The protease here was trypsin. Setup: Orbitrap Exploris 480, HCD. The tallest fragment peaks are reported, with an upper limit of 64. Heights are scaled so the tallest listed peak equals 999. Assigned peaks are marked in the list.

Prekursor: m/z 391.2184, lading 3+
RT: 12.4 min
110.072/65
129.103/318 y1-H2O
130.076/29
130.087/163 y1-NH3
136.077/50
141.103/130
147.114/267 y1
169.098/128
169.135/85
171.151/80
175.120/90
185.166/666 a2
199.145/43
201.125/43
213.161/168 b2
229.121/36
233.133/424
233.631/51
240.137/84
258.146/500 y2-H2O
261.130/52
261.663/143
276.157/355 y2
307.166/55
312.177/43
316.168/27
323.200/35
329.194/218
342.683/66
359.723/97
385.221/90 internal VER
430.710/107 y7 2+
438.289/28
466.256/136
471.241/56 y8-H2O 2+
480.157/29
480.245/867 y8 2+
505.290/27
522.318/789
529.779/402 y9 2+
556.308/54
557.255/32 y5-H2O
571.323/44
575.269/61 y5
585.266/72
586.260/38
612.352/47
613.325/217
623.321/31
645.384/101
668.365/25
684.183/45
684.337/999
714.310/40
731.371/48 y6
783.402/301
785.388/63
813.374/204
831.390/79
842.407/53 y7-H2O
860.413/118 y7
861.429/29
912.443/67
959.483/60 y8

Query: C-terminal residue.
Lysine, K.

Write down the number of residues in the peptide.
10 residues in total.

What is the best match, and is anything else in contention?
LVVERPSDEK (confident)